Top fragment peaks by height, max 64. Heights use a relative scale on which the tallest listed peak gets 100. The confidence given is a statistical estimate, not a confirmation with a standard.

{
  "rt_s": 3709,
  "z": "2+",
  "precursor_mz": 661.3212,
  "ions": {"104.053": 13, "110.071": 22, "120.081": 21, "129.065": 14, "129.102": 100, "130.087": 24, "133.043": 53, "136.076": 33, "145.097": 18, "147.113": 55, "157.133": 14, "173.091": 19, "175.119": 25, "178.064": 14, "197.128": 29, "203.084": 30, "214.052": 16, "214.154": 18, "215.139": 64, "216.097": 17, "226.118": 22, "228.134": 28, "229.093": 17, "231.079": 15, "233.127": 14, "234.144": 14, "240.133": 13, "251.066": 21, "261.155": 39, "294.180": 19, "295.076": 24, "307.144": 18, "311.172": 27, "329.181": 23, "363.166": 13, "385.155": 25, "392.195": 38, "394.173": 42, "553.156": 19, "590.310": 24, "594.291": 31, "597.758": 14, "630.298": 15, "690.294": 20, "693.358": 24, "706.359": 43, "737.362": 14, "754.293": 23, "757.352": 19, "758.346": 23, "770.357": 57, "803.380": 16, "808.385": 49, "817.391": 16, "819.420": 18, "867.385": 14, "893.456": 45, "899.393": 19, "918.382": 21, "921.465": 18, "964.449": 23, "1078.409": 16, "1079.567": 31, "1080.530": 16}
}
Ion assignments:
- imm(M), 104.053
- y1-H2O, 129.102
- y1-NH3, 130.087
- a2, 145.097
- y1, 147.113
- b2, 173.091
- y2, 261.155
- y3, 392.195
- y6, 693.358
- y7, 808.385
- y8, 921.465
Top candidate: ATNNLDSTIMNK
Estimated probability: 99%
Molecular formula: C53H92N16O21S; Precursor error: -4.9 ppm; Intensity explained: 24%; Backbone bonds with an ion: 7 of 11; Source protein: Uncharacterized protein (DPMN_036568, A0A9D4M9N4); Termini: one end was not made by the enzyme

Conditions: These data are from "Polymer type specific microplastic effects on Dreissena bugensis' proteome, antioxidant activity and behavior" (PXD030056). Biological source: Dreissena rostriformis bugensis. Sample details: material: digestive gland. Peptides were produced with trypsin as the protease. For these measurements the instrument was Q Exactive HF-X.